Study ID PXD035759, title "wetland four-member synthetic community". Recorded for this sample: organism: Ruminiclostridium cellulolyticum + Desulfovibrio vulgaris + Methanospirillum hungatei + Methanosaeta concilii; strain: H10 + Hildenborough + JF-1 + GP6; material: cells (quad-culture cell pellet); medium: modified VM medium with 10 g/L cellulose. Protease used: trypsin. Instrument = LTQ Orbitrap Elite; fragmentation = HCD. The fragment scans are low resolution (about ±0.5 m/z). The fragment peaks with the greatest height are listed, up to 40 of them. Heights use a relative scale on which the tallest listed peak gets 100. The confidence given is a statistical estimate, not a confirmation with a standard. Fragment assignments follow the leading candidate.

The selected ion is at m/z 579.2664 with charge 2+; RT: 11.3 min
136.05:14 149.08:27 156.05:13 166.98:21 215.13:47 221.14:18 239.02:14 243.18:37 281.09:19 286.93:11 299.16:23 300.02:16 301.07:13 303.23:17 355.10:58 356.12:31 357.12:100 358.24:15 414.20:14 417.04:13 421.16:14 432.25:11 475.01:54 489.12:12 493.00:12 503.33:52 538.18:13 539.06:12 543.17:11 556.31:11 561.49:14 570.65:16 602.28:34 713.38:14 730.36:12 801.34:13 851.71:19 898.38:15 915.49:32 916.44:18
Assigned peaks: b3 (357.12), y4 (503.33), a2 (215.13), b2 (243.18), y5 (602.28), y8 (915.49), y8 iso1 (916.44), y2 (303.23), b3 iso1 (358.24), y8-NH3 (898.38), y6-NH3 (713.38), y3-H2O (414.20), y1 (156.05), y7 (801.34), y6 (730.36), b5 (556.31), y3 (432.25)
Call: IENAQVAEM[Oxidation]H (99%)
Calculated monoisotopic mass: 1156.5183 Da
Precursor error: -0.0 ppm
Explained intensity: 50%
Source protein: Alpha-glucan phosphorylase (Ccel_2215, B8I4Q3)
Taxon: Ruminiclostridium cellulolyticum
Specificity: one end was not made by the enzyme